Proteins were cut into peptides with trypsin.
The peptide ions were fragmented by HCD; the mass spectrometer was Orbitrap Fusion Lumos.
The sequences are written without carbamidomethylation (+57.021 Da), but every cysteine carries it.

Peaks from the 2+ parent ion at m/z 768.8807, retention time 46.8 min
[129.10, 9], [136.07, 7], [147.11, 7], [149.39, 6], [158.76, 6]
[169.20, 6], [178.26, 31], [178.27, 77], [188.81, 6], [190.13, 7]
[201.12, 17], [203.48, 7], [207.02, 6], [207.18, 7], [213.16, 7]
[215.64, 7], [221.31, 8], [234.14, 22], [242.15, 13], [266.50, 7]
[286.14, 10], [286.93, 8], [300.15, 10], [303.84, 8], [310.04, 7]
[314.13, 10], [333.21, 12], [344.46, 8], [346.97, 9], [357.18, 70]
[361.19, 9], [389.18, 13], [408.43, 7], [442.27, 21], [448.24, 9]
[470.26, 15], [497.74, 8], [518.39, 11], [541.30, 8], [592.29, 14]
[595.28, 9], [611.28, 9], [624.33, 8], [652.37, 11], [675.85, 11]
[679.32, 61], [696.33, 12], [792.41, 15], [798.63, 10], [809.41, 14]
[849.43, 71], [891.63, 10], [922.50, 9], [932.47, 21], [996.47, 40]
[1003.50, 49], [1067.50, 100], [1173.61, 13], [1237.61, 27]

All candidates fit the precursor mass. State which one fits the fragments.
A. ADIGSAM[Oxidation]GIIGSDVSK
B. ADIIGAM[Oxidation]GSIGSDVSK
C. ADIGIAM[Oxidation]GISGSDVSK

Choose C, ADIGIAM[Oxidation]GISGSDVSK.

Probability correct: 99%
What each peak is:
  147.11 y1 +K
  234.14 y2 +S
  333.21 y3 +V
  448.24 y4 +D
  592.29 y6 +GS
  679.32 y7 +S
  792.41 y8 +I
  849.43 y9 +G
  996.47 y10 +M[Oxidation]
  1067.50 y11 +A
  1237.61 y13 +GI
  675.85 y14²⁺ +I
  300.15 b3 +ADI
  357.18 b4 +G
  470.26 b5 +I
  541.30 b6 +A
  129.10 y1-H2O
  932.47 y10-CH4SO
  1003.50 y11-CH4SO
  1173.61 y13-CH4SO
  624.33 b7-CH4SO
  442.27 a5
  201.12 internal-IS
  242.15 internal-GIA
  286.14 internal-DIG
  389.18 internal-GIAM[Oxidation]